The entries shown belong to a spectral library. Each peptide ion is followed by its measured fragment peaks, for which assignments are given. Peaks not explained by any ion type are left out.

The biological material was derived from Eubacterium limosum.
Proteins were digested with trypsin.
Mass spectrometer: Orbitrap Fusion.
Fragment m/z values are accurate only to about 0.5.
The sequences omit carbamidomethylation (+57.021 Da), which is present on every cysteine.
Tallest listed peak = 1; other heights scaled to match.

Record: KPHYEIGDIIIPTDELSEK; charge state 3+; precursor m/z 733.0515
> peak 460.01 I=0.185 <y8 2+ or b12 3+>
> peak 516.48 I=0.112 <y9 2+>
> peak 527.45 I=0.125 <b9 2+>
> peak 584.05 I=0.364 <b10 2+>
> peak 640.56 I=1.000 <b11 2+>
> peak 715.31 I=0.137 <y13 2+>
> peak 720.46 I=0.122 <y6>
> peak 918.53 I=0.722 <y8>
> peak 919.54 I=0.186 <y8 isotope>
> peak 986.75 I=0.104 <y17 2+>
> peak 1031.57 I=0.079 <y9>
> peak 1032.71 I=0.066 <y9 isotope>
> peak 1053.62 I=0.031 <b9>
> peak 1166.74 I=0.047 <b10>
> peak 1279.86 I=0.067 <b11>
> peak 1280.91 I=0.039 <b11 isotope>
Reliability: 99%

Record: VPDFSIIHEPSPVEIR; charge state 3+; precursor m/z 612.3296
> peak 288.17 I=0.122 <y2>
> peak 519.91 I=0.415 <b9 2+>
> peak 532.37 I=0.059 <y9 2+>
> peak 579.44 I=1.000 <y15 3+>
> peak 589.05 I=0.071 <y10 2+>
> peak 762.35 I=0.050 <y13 2+>
> peak 774.58 I=0.147 <b14 2+>
> peak 797.44 I=0.310 <y7>
> peak 798.35 I=0.120 <y7 isotope>
> peak 820.09 I=0.303 <y14 2+>
> peak 868.60 I=0.282 <y15 2+>
> peak 1038.50 I=0.062 <b9>
> peak 1039.54 I=0.025 <b9 isotope>
Reliability: 99%

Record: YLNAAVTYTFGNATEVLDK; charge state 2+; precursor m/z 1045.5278
> peak 375.20 I=0.196 <y3>
> peak 474.30 I=0.194 <y4>
> peak 615.33 I=0.156 <b6-NH3>
> peak 632.38 I=0.251 <b6>
> peak 633.32 I=0.120 <b6 isotope>
> peak 704.38 I=0.217 <y6>
> peak 775.27 I=0.260 <y7>
> peak 878.50 I=0.139 <b8-H2O>
> peak 889.50 I=0.347 <y8>
> peak 890.49 I=0.165 <y8 isotope>
> peak 896.45 I=0.123 <b8>
> peak 946.48 I=0.997 <y9>
> peak 947.43 I=0.440 <y9 isotope>
> peak 997.46 I=0.197 <b9>
> peak 998.56 I=0.131 <b9 isotope>
> peak 1036.76 I=0.551 <precursor-H2O 2+>
> peak 1093.58 I=0.543 <y10>
> peak 1094.47 I=0.257 <y10 isotope>
> peak 1126.51 I=0.160 <b10-H2O>
> peak 1127.46 I=0.229 <b10-NH3>
> peak 1144.62 I=0.181 <b10>
> peak 1145.45 I=0.110 <b10 isotope>
> peak 1194.58 I=0.779 <y11>
> peak 1195.53 I=0.668 <y11 isotope>
> peak 1357.65 I=0.523 <y12>
> peak 1386.62 I=0.203 <b13>
> peak 1458.57 I=1.000 <y13>
> peak 1459.65 I=0.987 <y13 isotope>
> peak 1487.68 I=0.134 <b14>
> peak 1488.82 I=0.106 <b14 isotope>
> peak 1557.69 I=0.324 <y14>
> peak 1558.66 I=0.145 <y14 isotope>
> peak 1616.66 I=0.161 <b15>
> peak 1617.76 I=0.148 <b15 isotope>
> peak 1715.74 I=0.241 <b16>
> peak 1716.85 I=0.242 <b16 isotope>
> peak 1828.80 I=0.122 <b17>
Reliability: 99%